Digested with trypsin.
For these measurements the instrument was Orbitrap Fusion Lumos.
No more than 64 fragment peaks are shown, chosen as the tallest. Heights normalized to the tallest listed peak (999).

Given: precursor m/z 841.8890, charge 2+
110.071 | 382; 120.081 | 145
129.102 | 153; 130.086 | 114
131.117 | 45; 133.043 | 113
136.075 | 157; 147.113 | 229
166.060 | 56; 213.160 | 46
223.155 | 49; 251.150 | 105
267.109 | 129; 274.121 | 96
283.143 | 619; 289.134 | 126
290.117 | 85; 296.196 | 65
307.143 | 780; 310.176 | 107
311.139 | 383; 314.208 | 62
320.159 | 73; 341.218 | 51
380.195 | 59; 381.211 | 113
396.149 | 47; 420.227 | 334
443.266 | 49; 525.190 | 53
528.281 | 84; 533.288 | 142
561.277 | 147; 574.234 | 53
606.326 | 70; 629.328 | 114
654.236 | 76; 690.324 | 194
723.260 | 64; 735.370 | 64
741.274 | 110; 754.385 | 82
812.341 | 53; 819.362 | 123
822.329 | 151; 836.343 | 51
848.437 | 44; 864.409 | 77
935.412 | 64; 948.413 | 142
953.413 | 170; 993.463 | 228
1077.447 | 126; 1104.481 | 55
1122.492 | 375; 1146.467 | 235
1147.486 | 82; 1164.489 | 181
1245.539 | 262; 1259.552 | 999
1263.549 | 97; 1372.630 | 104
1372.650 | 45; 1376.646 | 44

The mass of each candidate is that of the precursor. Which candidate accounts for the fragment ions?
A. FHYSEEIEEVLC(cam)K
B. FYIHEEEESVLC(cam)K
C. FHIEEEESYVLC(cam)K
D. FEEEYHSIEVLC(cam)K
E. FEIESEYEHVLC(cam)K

Option B, FYIHEEEESVLC(cam)K.

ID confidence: confident
Ions assigned:
ion	m/z
imm. H	110.071
imm. F	120.081
y1-H2O	129.102
y1-NH3	130.086
imm. C(cam)	133.043
imm. Y	136.075
y1	147.113
internal VL	213.160
internal IH-CO	223.155
internal IH	251.150
internal HE	267.109
internal LC(cam)	274.121
a2	283.143
y2-H2O	289.134
y2-NH3	290.117
y2	307.143
b2	311.139
internal IHE	380.195
internal HEE	396.149
y3	420.227
internal HEEE	525.190
a4	533.288
b4	561.277
y5	606.326
b5	690.324
y6	735.370
b6	819.362
y7	864.409
b7	948.413
y8	993.463
b8	1077.447
y9-H2O	1104.481
y9	1122.492
b9-H2O	1146.467
b9	1164.489
b10-H2O	1245.539
y10	1259.552
b10	1263.549
y11	1372.650
b11	1376.646